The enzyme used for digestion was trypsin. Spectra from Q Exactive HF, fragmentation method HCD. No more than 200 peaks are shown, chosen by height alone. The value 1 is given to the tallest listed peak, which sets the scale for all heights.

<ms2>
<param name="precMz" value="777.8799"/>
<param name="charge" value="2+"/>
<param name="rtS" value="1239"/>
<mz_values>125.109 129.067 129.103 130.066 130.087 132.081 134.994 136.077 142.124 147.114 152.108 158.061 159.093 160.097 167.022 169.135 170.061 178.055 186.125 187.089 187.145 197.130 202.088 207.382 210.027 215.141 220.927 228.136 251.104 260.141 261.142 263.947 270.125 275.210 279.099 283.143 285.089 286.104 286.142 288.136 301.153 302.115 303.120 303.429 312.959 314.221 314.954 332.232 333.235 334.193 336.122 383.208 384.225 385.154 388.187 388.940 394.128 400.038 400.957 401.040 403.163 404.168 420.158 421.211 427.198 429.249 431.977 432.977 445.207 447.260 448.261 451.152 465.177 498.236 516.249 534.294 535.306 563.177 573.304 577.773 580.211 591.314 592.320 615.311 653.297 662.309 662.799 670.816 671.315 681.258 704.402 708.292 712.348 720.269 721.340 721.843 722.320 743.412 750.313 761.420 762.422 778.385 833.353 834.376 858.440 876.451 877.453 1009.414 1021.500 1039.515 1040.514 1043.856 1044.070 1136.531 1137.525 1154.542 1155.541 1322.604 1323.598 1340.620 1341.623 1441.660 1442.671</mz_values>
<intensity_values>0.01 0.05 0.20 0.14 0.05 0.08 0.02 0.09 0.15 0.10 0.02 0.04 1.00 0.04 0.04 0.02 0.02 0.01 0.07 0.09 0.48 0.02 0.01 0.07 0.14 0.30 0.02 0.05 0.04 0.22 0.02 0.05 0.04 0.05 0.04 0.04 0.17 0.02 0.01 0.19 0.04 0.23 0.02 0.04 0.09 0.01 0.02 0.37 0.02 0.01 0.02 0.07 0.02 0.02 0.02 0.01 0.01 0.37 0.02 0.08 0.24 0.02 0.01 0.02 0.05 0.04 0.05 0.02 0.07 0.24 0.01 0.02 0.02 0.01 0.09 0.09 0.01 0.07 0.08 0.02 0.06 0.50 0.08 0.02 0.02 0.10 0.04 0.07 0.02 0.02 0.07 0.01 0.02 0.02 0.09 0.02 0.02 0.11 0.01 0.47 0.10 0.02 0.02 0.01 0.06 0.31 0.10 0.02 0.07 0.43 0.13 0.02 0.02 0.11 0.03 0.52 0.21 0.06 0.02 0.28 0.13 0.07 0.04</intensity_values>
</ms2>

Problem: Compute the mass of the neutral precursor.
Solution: 1553.745 Da, the result of (m/z minus 1.00728) times 2.

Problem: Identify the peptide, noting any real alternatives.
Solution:
1) ITWDYDGIGSN(deam)GKK (almost certain, 99%)

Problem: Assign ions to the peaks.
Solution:
- immonium W, 159.093
- y11, 1154.542
- y6, 591.314
- a2, 187.145
- y8, 761.420
- y10, 1039.515
- y3, 332.232
- y9, 876.451
- b2, 215.141
- y12, 1340.620
- internal TWD, 403.163
- y4, 447.260
- internal WD, 302.115
- internal TW-28, 260.141
- y11 M+1, 1155.541
- y1-18, 129.103
- internal TW, 288.136
- y12 M+1, 1341.623
- y10 M+1, 1040.514
- y11-18, 1136.531
- y8-18, 743.412
- y8 M+1, 762.422
- y1, 147.114
- y9 M+1, 877.453
- y5, 534.294
- y13^2+, 721.340
- b4, 516.249
- immonium Y, 136.077
- y6-18, 573.304
- y6 M+1, 592.320
- y10-18, 1021.500
- internal GK, 186.125
- b3-18, 383.208
- y12^2+, 670.816
- y13, 1441.660
- y7, 704.402
- y9-18, 858.440
- internal WDYD, 580.211
- y12-18, 1322.604
- y2, 275.210
- y1-17, 130.087
- internal GIG, 228.136
- y13 M+1, 1442.671
- y4-18, 429.249
- immonium W M+1, 160.097
- internal DY, 279.099
- internal TW-18, 270.125
- internal DY-28, 251.104
- internal N(deam)GK, 301.153
- y11-18 M+1, 1137.525
- b2-18, 197.130
- internal DYDG, 451.152
- internal YDG, 336.122
- internal SN(deam)GK, 388.187
- internal WDY, 465.177
- y12-18 M+1, 1323.598
- y13^2+ M+1, 721.843
- internal WD M+1, 303.120
- y12^2+ M+1, 671.315
- y3 M+1, 333.235
- internal TWD-18, 385.154
- internal TWD M+1, 404.168
- internal TW-28 M+1, 261.142
- b7-18, 833.353
- y11^2+, 577.773
- y4 M+1, 448.261
- b4-18, 498.236
- internal DGI, 286.142
- internal DYD, 394.128
- y3-18, 314.221

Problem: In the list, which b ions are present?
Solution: b2 and b4.

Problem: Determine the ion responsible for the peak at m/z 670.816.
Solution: That peak, m/z 670.816, is y12^2+: the last 12 residues (WDYDGIGSNGKK), charge 2+.